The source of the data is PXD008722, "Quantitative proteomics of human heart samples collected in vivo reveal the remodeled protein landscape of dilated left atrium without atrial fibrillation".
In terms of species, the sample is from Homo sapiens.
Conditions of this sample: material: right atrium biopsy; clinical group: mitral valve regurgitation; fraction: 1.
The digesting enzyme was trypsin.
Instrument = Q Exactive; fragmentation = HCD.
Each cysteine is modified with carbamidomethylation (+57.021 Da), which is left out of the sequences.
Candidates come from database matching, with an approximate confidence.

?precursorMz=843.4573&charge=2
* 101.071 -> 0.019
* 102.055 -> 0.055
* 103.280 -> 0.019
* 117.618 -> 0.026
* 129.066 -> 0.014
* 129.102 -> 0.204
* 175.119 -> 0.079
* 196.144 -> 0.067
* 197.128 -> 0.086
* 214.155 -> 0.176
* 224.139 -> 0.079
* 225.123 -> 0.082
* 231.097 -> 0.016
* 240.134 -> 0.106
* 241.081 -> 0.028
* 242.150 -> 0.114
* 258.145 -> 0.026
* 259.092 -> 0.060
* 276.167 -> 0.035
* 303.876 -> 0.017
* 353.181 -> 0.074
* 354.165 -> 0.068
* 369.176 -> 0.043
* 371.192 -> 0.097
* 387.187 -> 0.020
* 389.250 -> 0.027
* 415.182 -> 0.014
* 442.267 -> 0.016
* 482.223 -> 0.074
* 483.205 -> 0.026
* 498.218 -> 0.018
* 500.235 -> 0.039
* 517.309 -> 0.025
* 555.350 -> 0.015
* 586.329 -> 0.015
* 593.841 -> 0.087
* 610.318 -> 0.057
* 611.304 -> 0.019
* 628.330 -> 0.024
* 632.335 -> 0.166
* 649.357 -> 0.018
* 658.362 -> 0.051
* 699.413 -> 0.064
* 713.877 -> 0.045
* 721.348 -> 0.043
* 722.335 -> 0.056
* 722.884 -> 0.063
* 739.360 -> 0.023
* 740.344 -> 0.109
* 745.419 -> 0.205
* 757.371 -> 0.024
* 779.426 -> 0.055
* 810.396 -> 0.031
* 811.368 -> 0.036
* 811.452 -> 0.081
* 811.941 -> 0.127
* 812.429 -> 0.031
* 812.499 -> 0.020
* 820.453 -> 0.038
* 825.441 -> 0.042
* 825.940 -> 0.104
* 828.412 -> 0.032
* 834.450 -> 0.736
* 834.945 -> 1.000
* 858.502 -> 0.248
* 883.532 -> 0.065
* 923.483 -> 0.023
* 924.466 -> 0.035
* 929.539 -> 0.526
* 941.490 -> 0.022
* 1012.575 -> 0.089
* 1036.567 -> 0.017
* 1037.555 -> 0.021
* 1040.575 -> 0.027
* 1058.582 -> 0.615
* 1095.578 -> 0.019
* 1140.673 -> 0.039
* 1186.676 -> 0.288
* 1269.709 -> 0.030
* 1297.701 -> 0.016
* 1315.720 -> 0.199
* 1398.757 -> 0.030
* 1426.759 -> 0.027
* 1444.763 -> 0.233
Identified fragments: 175.119 (y1), 276.167 (y2), 389.250 (y3), 517.309 (y4), 632.335 (y5), 745.419 (y6), 858.502 (y7), 929.539 (y8), 1058.582 (y9), 1186.676 (y10), 593.841 (y10++), 1315.720 (y11), 658.362 (y11++), 1444.763 (y12), 722.884 (y12++), 779.426 (y13++), 242.150 (b2), 371.192 (b3), 500.235 (b4), 628.330 (b5), 757.371 (b6), 828.412 (b7), 941.490 (b8), 1040.575 (y9-H2O), 1297.701 (y11-H2O), 649.357 (y11-H2O++), 1426.759 (y12-H2O), 713.877 (y12-H2O++), 224.139 (b2-H2O), 225.123 (b2-NH3), 353.181 (b3-H2O), 354.165 (b3-NH3), 482.223 (b4-H2O), 483.205 (b4-NH3), 610.318 (b5-H2O), 611.304 (b5-NH3), 739.360 (b6-H2O), 740.344 (b6-NH3), 810.396 (b7-H2O), 923.483 (b8-H2O), 924.466 (b8-NH3), 1036.567 (b9-H2O), 1037.555 (b9-NH3), 101.071 (a1), 214.155 (a2), 834.450 (parent-H2O++), 834.945 (parent-NH3++), 231.097 (internal-EE-CO), 240.134 (internal-EK-H2O), 241.081 (internal-EE-H2O), 258.145 (internal-EK), 259.092 (internal-EE), 369.176 (internal-EEK-H2O), 387.187 (internal-EEK), 442.267 (internal-KEAL), 102.055 (immonium E)
Sequence: QLEEKEALIS[+27.9949]QLTR
Conf.: 90%
Other candidates: n/a
Modified residues: formylation on S10 | Molecular formula: C72H124N20O26 | Precursor error: +0.3 ppm | Share of listed intensity explained: 82% | Protein's organism: Homo sapiens | Precursor neutral mass: 1684.900 Da | Residues the ladder does not order: none